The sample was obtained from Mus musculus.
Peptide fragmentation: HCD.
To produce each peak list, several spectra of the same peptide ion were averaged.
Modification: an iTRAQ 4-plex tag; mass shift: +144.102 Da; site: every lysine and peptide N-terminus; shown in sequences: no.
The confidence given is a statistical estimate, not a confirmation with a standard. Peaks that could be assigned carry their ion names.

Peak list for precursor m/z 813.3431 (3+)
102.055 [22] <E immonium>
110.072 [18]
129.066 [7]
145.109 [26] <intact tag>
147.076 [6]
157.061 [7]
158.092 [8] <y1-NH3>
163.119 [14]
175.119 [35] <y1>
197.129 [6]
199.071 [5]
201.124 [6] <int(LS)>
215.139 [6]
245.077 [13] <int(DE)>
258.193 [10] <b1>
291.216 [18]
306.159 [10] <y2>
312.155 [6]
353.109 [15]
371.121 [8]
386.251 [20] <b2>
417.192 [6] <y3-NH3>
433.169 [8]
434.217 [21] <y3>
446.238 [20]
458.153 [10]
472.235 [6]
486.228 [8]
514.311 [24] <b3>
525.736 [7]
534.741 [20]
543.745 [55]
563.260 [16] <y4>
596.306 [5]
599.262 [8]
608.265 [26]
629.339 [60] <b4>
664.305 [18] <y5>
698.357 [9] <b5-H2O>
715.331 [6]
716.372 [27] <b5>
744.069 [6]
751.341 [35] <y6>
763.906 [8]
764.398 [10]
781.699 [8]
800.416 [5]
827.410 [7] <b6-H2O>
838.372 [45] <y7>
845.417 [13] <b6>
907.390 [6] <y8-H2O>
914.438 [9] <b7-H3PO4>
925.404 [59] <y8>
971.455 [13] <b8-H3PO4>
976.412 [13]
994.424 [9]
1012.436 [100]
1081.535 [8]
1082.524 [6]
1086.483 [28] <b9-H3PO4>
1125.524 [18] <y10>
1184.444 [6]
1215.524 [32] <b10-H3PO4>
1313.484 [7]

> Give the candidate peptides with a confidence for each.
IQQDSES[Phospho]GDELSSSSTEQMR (0.99)

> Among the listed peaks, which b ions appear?
b1, b2, b3, b4, b5 and b6.